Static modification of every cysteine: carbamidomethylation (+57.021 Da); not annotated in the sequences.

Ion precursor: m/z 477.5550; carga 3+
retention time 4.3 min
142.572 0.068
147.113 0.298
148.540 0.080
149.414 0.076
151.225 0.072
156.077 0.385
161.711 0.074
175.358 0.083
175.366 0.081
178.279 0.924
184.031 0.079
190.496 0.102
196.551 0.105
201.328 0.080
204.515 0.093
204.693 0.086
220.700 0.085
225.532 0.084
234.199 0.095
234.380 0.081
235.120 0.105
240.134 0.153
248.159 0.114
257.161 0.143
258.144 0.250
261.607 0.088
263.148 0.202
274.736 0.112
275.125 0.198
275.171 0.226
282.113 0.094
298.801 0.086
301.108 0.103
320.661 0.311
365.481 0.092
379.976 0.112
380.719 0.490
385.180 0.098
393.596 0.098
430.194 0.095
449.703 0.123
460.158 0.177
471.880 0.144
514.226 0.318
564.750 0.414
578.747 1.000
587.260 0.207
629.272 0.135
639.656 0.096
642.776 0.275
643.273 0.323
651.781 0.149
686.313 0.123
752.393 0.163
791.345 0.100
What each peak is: y1 +K (147.11); y2 +Q (275.17); y6 (791.35); b4++ (263.15); b5++ +D (320.66); b6++ +E (385.18); b7++ +E (449.70); b8++ +E (514.23); b9++ +E (578.75); b10++ +Q (642.78); y2-H2O (257.16); y2-NH3 (258.14); p-NH3+++ (471.88); b10++ isotope (643.27)
Plausible peptides:
1. RPRDDEEEEQK | almost certain, 99%
Formula: C56H91N19O25; Calculated mass: 1429.6433 Da; Matched intensity: 38%; Bonds covered: 7 of 10; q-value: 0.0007; Protein: Beta-catenin-like protein 1 (CTNNBL1, Q8WYA6); Organism: Homo sapiens; Observed mass: 1429.643 Da; Order taken from the database: R1-D4

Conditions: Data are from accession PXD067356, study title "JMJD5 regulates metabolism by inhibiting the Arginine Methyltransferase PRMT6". The study's record names Homo sapiens and Mus musculus. Conditions of this sample: genotype: JMJD5 catalytically dead mutant. Proteolysis: trypsin. The measurements used Orbitrap Fusion Lumos as the mass spectrometer and HCD for fragmentation.